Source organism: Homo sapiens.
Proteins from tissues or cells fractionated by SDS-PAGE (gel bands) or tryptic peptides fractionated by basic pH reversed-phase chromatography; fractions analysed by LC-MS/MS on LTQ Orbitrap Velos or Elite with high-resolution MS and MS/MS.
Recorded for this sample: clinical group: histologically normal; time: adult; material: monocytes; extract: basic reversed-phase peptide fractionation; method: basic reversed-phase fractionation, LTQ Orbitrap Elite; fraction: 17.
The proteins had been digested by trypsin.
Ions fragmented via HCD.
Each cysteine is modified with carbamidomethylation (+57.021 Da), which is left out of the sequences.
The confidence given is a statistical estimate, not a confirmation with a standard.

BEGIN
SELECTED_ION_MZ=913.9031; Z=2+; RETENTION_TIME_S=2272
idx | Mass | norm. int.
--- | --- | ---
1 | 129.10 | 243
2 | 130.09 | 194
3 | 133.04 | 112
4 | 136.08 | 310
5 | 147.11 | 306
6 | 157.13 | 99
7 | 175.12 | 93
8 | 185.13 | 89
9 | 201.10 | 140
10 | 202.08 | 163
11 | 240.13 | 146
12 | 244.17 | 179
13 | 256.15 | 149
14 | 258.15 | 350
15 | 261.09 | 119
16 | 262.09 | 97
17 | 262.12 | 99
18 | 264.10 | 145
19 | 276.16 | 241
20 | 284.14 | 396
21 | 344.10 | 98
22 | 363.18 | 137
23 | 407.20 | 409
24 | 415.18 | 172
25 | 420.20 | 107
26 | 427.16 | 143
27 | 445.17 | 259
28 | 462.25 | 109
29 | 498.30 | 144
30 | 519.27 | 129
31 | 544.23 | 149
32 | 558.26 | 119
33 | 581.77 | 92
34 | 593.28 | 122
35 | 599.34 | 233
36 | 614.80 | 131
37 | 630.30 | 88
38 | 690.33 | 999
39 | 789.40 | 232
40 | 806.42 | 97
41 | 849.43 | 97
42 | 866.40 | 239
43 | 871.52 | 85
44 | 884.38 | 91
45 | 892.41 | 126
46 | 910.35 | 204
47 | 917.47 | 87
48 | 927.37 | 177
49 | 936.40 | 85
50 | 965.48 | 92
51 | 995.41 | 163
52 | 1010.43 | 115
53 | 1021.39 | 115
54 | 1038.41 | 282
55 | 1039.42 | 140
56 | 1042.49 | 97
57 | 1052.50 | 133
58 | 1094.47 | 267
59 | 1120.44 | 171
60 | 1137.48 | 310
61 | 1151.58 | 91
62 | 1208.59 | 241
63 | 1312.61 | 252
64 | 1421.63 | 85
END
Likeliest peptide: (carb)-GTCEQGPHQVPWMEK - 0.99
Calculated mass: 1825.7876 Da | Bond coverage: 9 of 14 | Protein: Progranulin (GRN, P28799) | Location: 333-347 | Organism: Homo sapiens | Residues whose order the peaks leave open: G1-T2, C3-Q5, G6-H8
Fragment annotation: y1-H2O 129.10, y1-NH3 130.09, C(cam) immonium 133.04, y1 147.11, b2 202.08, int PW-CO 256.15, y2-H2O 258.15, int ME 261.09, int TC 262.09, y2 276.16, int PW 284.14, b3-H2O 344.10, int PHQ 363.18, y3 407.20, int PWM 415.18, int QGPH 420.20, int PHQV 462.25, int PWME 544.23, y4 593.28, y5 690.33, y6 789.40, b8 910.35, y7 917.47, b9-NH3 1021.39, b9 1038.41, b10-NH3 1120.44, b10 1137.48, y10 1208.59